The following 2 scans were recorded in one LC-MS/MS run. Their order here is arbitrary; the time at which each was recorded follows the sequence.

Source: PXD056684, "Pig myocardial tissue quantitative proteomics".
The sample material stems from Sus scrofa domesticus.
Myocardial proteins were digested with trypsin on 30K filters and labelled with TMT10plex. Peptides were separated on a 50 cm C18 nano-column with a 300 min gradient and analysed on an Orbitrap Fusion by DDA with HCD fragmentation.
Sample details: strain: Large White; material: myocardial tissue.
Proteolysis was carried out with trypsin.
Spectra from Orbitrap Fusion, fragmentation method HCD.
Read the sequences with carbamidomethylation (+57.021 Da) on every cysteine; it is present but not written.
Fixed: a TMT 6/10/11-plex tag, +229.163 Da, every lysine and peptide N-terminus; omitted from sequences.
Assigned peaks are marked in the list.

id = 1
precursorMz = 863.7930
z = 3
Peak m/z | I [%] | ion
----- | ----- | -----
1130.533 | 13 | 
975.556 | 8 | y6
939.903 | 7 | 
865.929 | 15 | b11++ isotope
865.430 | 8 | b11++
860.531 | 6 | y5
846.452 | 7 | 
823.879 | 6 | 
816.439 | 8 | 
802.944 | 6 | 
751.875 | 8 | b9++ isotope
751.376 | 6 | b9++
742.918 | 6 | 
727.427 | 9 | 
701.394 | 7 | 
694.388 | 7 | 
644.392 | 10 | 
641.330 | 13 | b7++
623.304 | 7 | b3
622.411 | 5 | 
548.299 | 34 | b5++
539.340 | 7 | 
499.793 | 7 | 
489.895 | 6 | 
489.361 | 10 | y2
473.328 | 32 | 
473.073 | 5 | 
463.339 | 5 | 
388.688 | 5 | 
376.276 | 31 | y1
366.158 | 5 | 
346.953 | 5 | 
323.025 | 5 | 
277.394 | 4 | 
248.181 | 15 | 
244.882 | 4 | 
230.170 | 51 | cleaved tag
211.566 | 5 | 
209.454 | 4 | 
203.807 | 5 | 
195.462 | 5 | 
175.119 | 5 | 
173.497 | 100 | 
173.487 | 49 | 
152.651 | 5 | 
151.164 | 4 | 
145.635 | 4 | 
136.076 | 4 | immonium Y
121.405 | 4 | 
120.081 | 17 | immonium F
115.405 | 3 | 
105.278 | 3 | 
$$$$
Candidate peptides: {"MFDKN(deam)ADGYIDLEELK": 0.98}
Recorded at 199.7 min

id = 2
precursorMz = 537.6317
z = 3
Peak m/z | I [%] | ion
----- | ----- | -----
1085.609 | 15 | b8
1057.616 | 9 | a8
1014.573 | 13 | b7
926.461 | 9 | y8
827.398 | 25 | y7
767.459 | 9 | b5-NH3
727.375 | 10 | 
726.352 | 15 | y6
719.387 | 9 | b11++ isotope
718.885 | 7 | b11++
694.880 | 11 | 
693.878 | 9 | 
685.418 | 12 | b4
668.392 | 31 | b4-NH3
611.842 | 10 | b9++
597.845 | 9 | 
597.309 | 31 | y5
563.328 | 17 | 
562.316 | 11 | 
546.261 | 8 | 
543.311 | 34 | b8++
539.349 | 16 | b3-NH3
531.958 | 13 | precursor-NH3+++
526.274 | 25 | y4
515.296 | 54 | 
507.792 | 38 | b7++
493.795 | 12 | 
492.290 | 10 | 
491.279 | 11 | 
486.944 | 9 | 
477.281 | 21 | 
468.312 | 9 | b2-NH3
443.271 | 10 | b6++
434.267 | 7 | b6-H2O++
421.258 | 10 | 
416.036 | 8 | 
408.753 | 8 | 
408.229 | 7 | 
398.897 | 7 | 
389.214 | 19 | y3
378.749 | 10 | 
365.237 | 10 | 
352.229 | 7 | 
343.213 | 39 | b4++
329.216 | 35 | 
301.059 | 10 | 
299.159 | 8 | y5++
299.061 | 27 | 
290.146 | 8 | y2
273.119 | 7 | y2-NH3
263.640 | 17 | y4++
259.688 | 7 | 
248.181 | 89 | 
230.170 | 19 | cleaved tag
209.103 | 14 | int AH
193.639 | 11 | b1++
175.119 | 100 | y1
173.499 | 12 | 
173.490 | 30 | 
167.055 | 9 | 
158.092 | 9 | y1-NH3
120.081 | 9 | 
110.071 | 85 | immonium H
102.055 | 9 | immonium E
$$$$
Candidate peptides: {"RVAEVTEAHVDR": 0.99}
Recorded at 18.9 min